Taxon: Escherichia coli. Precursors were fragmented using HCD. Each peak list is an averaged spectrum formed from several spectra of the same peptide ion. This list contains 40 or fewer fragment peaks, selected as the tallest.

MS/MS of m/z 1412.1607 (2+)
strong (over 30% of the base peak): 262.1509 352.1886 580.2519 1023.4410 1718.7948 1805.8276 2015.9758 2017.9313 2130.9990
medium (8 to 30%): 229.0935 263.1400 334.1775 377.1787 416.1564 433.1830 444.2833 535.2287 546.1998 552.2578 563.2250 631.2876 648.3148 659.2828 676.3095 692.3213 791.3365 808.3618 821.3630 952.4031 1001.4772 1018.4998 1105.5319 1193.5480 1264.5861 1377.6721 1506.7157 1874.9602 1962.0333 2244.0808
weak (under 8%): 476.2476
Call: GFNNFIDPISPDELAGLAMESEVDSR [0.99]
Mods: none
Formula: C122H187N31O44S
Share of listed intensity explained: 74%
Cleavages seen: 17 of 25
Protein: Ribosomal protein uL16 3-hydroxylase (roxA, P27431)
Protein positions: 27-52
Protein's organism: Escherichia coli
Matched peaks:
- 229.0935: internal NN
- 262.1509: y2
- 377.1787: y3
- 416.1564: b4-17
- 433.1830: b4
- 476.2476: y4
- 552.2578: a5
- 563.2250: b5-17
- 580.2519: b5
- 676.3095: b6-17
- 692.3213: y6
- 791.3365: b7-17
- 808.3618: b7
- 821.3630: y7
- 952.4031: y8
- 1001.4772: b9-17
- 1018.4998: b9
- 1023.4410: y9
- 1105.5319: b10
- 1193.5480: y11
- 1264.5861: y12
- 1377.6721: y13
- 1506.7157: y14
- 1718.7948: y16
- 1805.8276: y17
- 2015.9758: y19
- 2130.9990: y20
- 2244.0808: y21